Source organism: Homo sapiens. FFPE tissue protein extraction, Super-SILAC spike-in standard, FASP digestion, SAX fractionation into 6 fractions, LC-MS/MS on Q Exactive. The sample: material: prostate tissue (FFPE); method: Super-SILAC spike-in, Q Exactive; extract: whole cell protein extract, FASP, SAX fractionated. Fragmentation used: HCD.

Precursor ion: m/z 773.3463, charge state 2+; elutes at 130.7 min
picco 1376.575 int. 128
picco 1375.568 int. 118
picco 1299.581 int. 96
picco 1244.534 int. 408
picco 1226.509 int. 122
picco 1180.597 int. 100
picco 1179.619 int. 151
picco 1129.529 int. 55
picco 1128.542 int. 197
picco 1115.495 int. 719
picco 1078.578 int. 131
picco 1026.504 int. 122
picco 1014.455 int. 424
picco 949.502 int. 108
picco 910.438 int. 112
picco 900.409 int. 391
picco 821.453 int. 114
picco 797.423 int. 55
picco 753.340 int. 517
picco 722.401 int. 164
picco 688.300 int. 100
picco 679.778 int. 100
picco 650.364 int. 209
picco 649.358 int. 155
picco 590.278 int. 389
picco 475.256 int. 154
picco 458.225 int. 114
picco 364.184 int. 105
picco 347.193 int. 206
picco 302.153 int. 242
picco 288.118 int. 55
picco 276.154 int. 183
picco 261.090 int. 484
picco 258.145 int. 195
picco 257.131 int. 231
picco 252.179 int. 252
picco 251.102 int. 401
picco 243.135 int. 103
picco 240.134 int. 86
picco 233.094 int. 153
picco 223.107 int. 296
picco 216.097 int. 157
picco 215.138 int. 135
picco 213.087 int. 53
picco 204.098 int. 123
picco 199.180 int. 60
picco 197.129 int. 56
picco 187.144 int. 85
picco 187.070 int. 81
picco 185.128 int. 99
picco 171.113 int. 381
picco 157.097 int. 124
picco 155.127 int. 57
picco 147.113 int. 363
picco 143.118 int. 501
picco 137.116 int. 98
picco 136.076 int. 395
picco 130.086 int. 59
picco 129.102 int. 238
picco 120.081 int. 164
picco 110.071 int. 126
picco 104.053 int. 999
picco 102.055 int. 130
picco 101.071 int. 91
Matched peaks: 104.053 Imm-M | 1115.495 y9 | 753.340 y6 | 143.118 a2 | 261.090 int(ME) | 1014.455 y8 | 1244.534 y10 | 136.076 Imm-Y | 900.409 y7 | 590.278 y5 | 171.113 b2 | 147.113 y1 | 302.153 b3 | 129.102 y1-H2O | 347.193 y3 | 258.145 y2-H2O | 276.154 y2 | 120.081 Imm-F | 216.097 int(TN) | 475.256 y4 | 233.094 int(ME-CO) | 102.055 Imm-E | 1376.575 y11 iso1 | 1375.568 y11 | 458.225 y4-NH3 | 679.778 y11-NH3^2 | 688.300 y11^2 | 101.071 Imm-Q | 130.086 y1-NH3
What it could be:
1. GLMETNFYDQAEK, probability 99%
PTMs: none
Molecular formula: C67H100N16O24S
Explained intensity: 65%
Bond coverage: 11 of 12
Source protein: Tetratricopeptide repeat protein 38 (TTC38, Q5R3I4)
Order not fixed by the main ion series: G1-L2